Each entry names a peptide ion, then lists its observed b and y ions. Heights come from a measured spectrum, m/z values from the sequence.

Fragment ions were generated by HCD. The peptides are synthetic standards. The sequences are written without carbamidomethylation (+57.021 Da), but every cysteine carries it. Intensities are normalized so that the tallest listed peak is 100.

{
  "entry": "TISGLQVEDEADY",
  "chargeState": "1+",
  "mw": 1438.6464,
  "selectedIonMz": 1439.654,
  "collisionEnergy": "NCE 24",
  "msms": [[215.139, 1.0, "b2"], [297.108, 1.2, "y2"], [302.171, 1.4, "b3"], [359.193, 3.7, "b4"], [368.145, 0.8, "y3"], [472.277, 11.7, "b5"], [497.188, 1.0, "y4"], [600.335, 51.2, "b6"], [612.215, 3.4, "y5"], [699.404, 97.5, "b7"], [741.257, 11.1, "y6"], [828.446, 55.2, "b8"], [840.326, 40.4, "y7"], [943.473, 57.5, "b9"], [968.384, 46.7, "y8"], [1072.516, 86.9, "b10"], [1081.468, 7.7, "y9"], [1138.490, 17.1, "y10"], [1143.553, 73.6, "b11"], [1225.522, 55.0, "y11"], [1258.580, 100.0, "b12"]]
}

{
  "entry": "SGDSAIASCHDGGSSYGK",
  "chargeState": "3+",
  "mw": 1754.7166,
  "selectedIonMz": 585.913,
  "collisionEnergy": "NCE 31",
  "msms": [[145.061, 29.1, "b2"], [147.113, 9.4, "y1"], [204.134, 15.0, "y2"], [260.088, 36.5, "b3"], [347.120, 9.2, "b4"], [367.198, 4.8, "y3"], [418.157, 17.5, "b5"], [454.199, 11.0, "y9²⁺"], [531.241, 7.7, "b6"], [534.214, 7.3, "y10²⁺"], [541.262, 37.2, "y5"], [577.730, 30.4, "y11²⁺"], [613.249, 100.0, "y12²⁺"], [655.305, 14.9, "y7"], [669.791, 73.9, "y13²⁺"], [705.309, 34.2, "y14²⁺"], [748.825, 36.5, "y15²⁺"], [770.332, 15.4, "y8"], [806.339, 22.4, "y16²⁺"], [834.850, 12.1, "y17²⁺"], [907.390, 13.2, "y9"], [1154.453, 9.0, "y11"], [1225.490, 8.2, "y12"]]
}

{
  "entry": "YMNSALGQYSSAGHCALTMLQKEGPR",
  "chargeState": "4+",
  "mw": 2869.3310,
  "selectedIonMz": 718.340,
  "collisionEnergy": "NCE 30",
  "msms": [[175.119, 27.2, "y1"], [295.111, 47.8, "b2"], [329.193, 48.4, "y3"], [409.154, 12.2, "b3"], [458.236, 26.9, "y4"], [496.186, 7.0, "b4"], [530.284, 7.5, "y9²⁺"], [586.331, 26.9, "y5"], [614.970, 12.4, "y17³⁺"], [669.324, 23.9, "y18³⁺"], [702.360, 23.5, "y12²⁺"], [714.389, 50.4, "y6"], [731.018, 43.7, "y20³⁺"], [768.712, 26.5, "y21³⁺"], [770.890, 10.6, "y13²⁺"], [792.391, 10.7, "y22³⁺"], [799.401, 33.2, "y14²⁺"], [821.402, 12.3, "y23³⁺"], [827.473, 34.4, "y7"], [834.919, 34.9, "y15²⁺"], [878.435, 57.6, "y16²⁺"], [921.951, 100.0, "y17²⁺"], [958.514, 12.6, "y8"], [1003.483, 92.5, "y18²⁺"], [1059.562, 39.5, "y9"], [1096.023, 85.8, "y20²⁺"], [1152.565, 27.7, "y21²⁺"]]
}

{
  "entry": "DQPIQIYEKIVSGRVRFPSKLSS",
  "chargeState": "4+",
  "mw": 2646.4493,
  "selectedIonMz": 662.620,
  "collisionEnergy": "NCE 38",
  "msms": [[106.050, 19.8, "y1"], [193.082, 18.3, "y2"], [244.093, 78.1, "b2"], [511.635, 5.6, "y14³⁺"], [554.333, 7.3, "y15³⁺"], [597.348, 5.7, "y16³⁺"], [618.346, 4.5, "y6"], [651.702, 25.2, "y17³⁺"], [660.873, 7.3, "y12²⁺"], [689.397, 15.2, "y18³⁺"], [710.407, 17.6, "y13²⁺"], [732.083, 13.4, "y19³⁺"], [765.414, 5.1, "y7"], [766.949, 24.0, "y14²⁺"], [769.778, 11.6, "y20³⁺"], [802.129, 21.3, "y21³⁺"], [830.996, 33.8, "y15²⁺"], [895.518, 33.6, "y16²⁺"], [977.049, 100.0, "y17²⁺"], [1033.591, 76.8, "y18²⁺"], [1097.621, 82.3, "y19²⁺"], [1154.163, 16.6, "y20²⁺"]]
}

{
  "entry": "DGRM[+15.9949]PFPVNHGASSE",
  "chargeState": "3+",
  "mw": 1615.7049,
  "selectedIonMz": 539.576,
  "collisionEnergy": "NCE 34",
  "msms": [[148.060, 100.0, "y1"], [173.056, 2.0, "b2"], [235.092, 10.5, "y2"], [238.600, 30.4, "b4²⁺"], [287.126, 20.2, "b5²⁺"], [329.157, 11.2, "b3"], [360.660, 9.9, "b6²⁺"], [409.187, 5.4, "b7²⁺"], [449.207, 8.8, "y9²⁺"], [450.183, 1.8, "y5"], [476.192, 47.0, "b4"], [584.272, 4.9, "b10²⁺"], [587.242, 9.4, "y6"], [612.783, 12.0, "b11²⁺"], [648.301, 9.6, "b12²⁺"], [691.817, 4.0, "b13²⁺"], [701.285, 7.4, "y7"], [720.313, 12.6, "b6"], [751.346, 4.7, "y14²⁺"], [800.353, 5.6, "y8"], [897.406, 42.6, "y9"], [1030.477, 3.4, "b9"]]
}

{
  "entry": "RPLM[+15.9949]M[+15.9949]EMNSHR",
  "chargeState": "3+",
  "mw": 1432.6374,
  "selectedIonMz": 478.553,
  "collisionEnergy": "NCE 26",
  "msms": [[175.119, 23.8, "y1"], [254.161, 7.9, "b2"], [257.644, 28.5, "b4²⁺"], [312.178, 8.1, "y2"], [322.650, 9.1, "y5²⁺"], [331.162, 23.7, "b5²⁺"], [367.245, 26.0, "b3"], [395.683, 48.6, "b6²⁺"], [399.210, 33.1, "y3"], [461.203, 7.6, "b7²⁺"], [513.253, 100.0, "y4"], [514.281, 35.1, "b4"], [644.293, 58.4, "y5"], [661.316, 19.7, "b5"], [773.336, 19.5, "y6"], [790.359, 26.1, "b6"], [921.399, 6.8, "b7"]]
}

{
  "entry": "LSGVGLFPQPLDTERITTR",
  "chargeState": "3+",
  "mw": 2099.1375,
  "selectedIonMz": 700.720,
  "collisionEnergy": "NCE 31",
  "msms": [[175.119, 3.2, "y1"], [201.123, 7.1, "b2"], [258.145, 8.2, "b3"], [276.167, 0.3, "y2"], [357.213, 2.9, "b4"], [377.214, 0.4, "y3"], [414.235, 5.7, "b5"], [438.749, 3.7, "y7²⁺"], [490.298, 0.8, "y4"], [496.262, 0.5, "y8²⁺"], [527.319, 2.2, "b6"], [601.330, 11.1, "y10²⁺"], [646.399, 3.5, "y5"], [665.360, 2.3, "y11²⁺"], [674.387, 1.4, "b7"], [713.886, 100.0, "y12²⁺"], [775.442, 0.3, "y6"], [787.420, 50.7, "y13²⁺"], [843.962, 14.1, "y14²⁺"], [872.473, 76.5, "y15²⁺"], [876.490, 4.4, "y7"], [922.007, 4.9, "y16²⁺"], [950.518, 12.8, "y17²⁺"], [994.034, 11.0, "y18²⁺"], [1201.654, 1.1, "y10"], [1426.765, 0.4, "y12"]]
}

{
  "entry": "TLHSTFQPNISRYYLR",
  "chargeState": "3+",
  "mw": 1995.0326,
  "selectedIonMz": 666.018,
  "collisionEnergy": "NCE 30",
  "msms": [[175.119, 4.3, "y1"], [215.139, 3.3, "b2"], [352.198, 14.8, "b3"], [439.230, 1.4, "b4"], [591.325, 7.5, "y9²⁺"], [655.354, 5.8, "y10²⁺"], [728.888, 13.2, "y11²⁺"], [779.412, 31.7, "y12²⁺"], [815.405, 0.8, "b7"], [822.928, 100.0, "y13²⁺"], [891.458, 36.9, "y14²⁺"]]
}

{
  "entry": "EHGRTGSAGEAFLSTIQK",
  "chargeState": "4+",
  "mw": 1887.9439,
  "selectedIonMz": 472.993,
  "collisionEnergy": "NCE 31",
  "msms": [[147.113, 11.2, "y1"], [267.109, 11.8, "b2"], [275.171, 17.6, "y2"], [345.213, 1.1, "y6²⁺"], [388.255, 13.5, "y3"], [398.688, 5.8, "b8²⁺"], [427.199, 17.5, "b9²⁺"], [480.231, 1.3, "b4"], [489.303, 17.8, "y4"], [491.720, 76.5, "b10²⁺"], [527.239, 100.0, "b11²⁺"], [576.335, 77.9, "y5"], [600.773, 14.6, "b12²⁺"], [657.315, 1.4, "b13²⁺"], [689.419, 30.1, "y6"], [796.370, 1.7, "b8"], [853.391, 6.9, "b9"], [982.434, 13.1, "b10"], [1053.471, 23.4, "b11"]]
}